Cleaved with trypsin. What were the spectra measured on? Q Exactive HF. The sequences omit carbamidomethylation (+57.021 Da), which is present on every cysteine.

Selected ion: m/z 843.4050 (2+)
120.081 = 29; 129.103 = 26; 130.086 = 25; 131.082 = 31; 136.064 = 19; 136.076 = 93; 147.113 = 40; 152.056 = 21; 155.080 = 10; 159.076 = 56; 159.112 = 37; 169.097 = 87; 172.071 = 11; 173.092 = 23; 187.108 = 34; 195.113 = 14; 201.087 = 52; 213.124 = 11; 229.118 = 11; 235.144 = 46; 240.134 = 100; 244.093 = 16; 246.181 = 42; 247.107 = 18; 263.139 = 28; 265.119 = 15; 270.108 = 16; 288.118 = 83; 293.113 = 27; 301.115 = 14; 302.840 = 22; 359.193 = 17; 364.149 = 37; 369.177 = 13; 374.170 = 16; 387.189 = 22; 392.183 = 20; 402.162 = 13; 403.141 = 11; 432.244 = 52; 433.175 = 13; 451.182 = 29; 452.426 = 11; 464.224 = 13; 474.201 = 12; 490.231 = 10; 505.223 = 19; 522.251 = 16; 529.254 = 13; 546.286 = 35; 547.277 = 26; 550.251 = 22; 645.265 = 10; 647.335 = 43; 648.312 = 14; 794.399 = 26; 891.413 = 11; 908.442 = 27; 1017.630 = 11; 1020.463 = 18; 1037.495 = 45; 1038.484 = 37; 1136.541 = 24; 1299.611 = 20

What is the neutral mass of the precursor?
With 1.00728 as the proton mass, (m/z − 1.00728) × 2 = 1684.795 Da.

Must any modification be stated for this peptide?
None to report.

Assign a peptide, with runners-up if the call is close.
VSAEYVENFTNGEVK (0.99)

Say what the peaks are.
m/z 147.113: y1
m/z 246.181: y2
m/z 432.244: y4
m/z 546.286: y5
m/z 647.335: y6
m/z 794.399: y7
m/z 908.442: y8
m/z 1037.495: y9
m/z 1136.541: y10
m/z 1299.611: y11
m/z 187.108: b2
m/z 387.189: b4
m/z 550.251: b5
m/z 129.103: y1-H2O
m/z 130.086: y1-NH3
m/z 529.254: y5-NH3
m/z 891.413: y8-NH3
m/z 1020.463: y9-NH3
m/z 169.097: b2-H2O
m/z 240.134: b3-H2O
m/z 369.177: b4-H2O
m/z 159.112: a2
m/z 359.193: a4
m/z 522.251: a5
m/z 131.082: SA-CO internal
m/z 159.076: SA internal
m/z 172.071: NG internal
m/z 173.092: AE-CO internal
m/z 201.087: AE internal
m/z 229.118: VE internal
m/z 235.144: YV-CO internal
m/z 244.093: EN internal
m/z 263.139: YV internal
m/z 265.119: EY-CO internal
m/z 270.108: SAE-H2O internal
m/z 288.118: SAE internal
m/z 293.113: EY internal
m/z 301.115: NGE internal
m/z 364.149: AEY internal
m/z 374.170: EYV-H2O internal
m/z 392.183: EYV internal
m/z 402.162: TNGE internal
m/z 451.182: SAEY internal
m/z 490.231: VENF internal
m/z 120.081: F immonium
m/z 136.076: Y immonium

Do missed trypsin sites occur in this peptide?
No missed cleavages.

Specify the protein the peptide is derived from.
ATP synthase subunit alpha (atpA, B4F0E5, Proteus mirabilis), residues 304 to 318.

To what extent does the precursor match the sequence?
From the calculated m/z, 843.4045, an error of +0.6 ppm follows.

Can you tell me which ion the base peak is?
At m/z 240.134 the ion is b3-H2O, which denotes the first 3 residues (VSA), charge 1+ after loss of water.